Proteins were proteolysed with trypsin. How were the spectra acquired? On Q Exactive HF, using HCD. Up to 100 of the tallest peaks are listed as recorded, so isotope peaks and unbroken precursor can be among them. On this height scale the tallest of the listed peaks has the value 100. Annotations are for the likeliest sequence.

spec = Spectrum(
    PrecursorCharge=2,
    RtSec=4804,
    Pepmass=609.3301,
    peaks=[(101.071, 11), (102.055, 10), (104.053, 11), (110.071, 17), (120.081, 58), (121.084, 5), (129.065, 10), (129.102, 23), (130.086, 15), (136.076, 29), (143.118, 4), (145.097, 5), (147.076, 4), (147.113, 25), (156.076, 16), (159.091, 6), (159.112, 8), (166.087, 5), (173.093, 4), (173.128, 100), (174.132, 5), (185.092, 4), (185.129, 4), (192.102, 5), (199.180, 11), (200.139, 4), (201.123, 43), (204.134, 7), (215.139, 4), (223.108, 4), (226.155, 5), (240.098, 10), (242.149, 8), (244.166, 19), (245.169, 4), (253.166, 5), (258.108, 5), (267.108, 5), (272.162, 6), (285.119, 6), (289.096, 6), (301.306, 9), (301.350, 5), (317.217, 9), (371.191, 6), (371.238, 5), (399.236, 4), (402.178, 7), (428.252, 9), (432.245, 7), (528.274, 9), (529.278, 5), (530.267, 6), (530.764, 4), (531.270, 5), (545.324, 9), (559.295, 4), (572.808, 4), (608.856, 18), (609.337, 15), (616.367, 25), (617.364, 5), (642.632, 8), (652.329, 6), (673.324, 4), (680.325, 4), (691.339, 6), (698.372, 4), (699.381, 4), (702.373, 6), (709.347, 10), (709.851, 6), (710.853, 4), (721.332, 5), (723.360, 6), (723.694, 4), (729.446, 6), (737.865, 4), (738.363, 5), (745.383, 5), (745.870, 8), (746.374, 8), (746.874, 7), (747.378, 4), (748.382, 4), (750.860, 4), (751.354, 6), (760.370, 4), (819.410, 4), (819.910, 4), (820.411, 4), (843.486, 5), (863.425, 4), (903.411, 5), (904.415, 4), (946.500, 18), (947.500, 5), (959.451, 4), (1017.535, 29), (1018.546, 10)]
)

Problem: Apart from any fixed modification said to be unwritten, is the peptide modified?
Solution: Negative.

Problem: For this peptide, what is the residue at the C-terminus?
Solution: It is lysine (K).

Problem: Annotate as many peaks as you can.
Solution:
147.113  y1 +K
317.217  y3 +AV
432.245  y4 +D
545.324  y5 +L
616.367  y6 +A
729.446  y7 +I
843.486  y8 +N
946.500  y9 +C
1017.535  y10 +A
201.123  b2 +SL
272.162  b3 +A
673.324  b7
129.102  y1-H2O
130.086  y1-NH3
173.128  a2
244.166  a3
289.096  internal ACN
371.191  internal ALDA
402.178  internal LACN
174.132  a2 iso1
245.169  a3 iso1
617.364  y6 iso1
947.500  y9 iso1
1018.546  y10 iso1

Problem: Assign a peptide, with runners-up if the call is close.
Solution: SLACNIALDAVK, 99%

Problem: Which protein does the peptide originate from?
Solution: T-complex protein 1 subunit gamma (Cct3, P80318), residues 170 to 181.

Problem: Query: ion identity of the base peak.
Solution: The peak at m/z 173.128 comes from a2, that is, the first 2 residues (SL), charge 1+, minus CO.

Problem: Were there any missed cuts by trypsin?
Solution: No, none.

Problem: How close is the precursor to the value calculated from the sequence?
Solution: m/z calculated: 609.3316. Resulting error: -2.4 ppm.